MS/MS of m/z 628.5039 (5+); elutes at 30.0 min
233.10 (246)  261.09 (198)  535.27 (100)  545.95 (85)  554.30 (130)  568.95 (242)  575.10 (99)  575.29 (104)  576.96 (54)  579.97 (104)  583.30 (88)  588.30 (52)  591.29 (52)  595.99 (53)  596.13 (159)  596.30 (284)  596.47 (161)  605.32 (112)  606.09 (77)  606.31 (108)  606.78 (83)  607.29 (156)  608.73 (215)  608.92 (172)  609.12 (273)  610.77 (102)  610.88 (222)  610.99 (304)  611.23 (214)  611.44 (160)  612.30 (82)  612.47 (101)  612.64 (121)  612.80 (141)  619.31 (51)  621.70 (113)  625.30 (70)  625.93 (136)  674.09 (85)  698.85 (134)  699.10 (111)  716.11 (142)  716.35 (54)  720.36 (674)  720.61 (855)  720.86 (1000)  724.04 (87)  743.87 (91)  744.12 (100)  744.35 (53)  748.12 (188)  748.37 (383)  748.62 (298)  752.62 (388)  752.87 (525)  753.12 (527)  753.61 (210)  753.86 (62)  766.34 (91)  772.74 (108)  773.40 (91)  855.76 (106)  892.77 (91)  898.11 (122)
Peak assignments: y5 535.27 | y6 606.31 | y7 766.34 | y15(3+) 568.95 | y16(3+) 607.29 | y23(3+) 898.11 | b2 261.09 | y6-H2O 588.30 | a2 233.10
Match: MESVQSERKPFDVQREKPSNC(cam)AASTEK (90%)
Mods: carbamidomethylation on C21
Matched intensity: 11%
Protein match: Nuclear receptor subfamily 2 group C member 2 (NR2C2, P49116)
Position in protein: 184-210

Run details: Sampled organism(s): Homo sapiens. The sample was digested using trypsin. Fragmentation was carried out by HCD.